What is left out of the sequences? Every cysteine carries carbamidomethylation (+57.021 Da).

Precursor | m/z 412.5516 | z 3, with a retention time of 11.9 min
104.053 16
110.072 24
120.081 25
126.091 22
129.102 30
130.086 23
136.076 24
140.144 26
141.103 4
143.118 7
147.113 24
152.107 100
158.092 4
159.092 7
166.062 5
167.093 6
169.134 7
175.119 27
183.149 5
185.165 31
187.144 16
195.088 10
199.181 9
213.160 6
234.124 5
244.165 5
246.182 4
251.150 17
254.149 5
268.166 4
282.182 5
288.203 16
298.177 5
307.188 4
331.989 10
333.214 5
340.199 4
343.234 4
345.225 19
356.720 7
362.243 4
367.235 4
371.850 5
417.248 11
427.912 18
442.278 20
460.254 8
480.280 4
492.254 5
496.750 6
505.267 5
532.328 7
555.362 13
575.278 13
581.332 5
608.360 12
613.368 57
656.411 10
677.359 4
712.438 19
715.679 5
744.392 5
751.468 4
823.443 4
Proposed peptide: TK(+68.03)GHYTFSVK (very strong)
PTMs: crotonylation on K2 | Calculated monoisotopic mass: 1234.6346 Da | Bond coverage: 7 of 9 | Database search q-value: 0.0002 | Protein match: Protein YobA (yobA, P0AA57) | Taxon: Escherichia coli | Residues the ladder does not order: T1-K2, G3-H4
Fragment annotation: 110.072 -> imm. H, 120.081 -> imm. F, 129.102 -> y1-H2O, 130.086 -> y1-NH3, 136.076 -> imm. Y, 147.113 -> y1, 246.182 -> y2, 298.177 -> b2, 333.214 -> y3, 480.280 -> y4, 492.254 -> b4, 581.332 -> y5, 744.392 -> y6

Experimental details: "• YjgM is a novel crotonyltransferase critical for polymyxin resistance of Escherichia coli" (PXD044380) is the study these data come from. Source organism: Escherichia coli. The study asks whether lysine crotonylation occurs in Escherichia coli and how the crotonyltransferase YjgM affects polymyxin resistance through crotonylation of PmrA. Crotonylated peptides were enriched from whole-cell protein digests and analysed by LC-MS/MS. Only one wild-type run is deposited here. Conditions of this sample: material: whole-cell protein; genotype: wild type; extract: crotonyl-lysine peptide enrichment. The proteins were cleaved with trypsin. The measurements used Q Exactive as the mass spectrometer and HCD for fragmentation.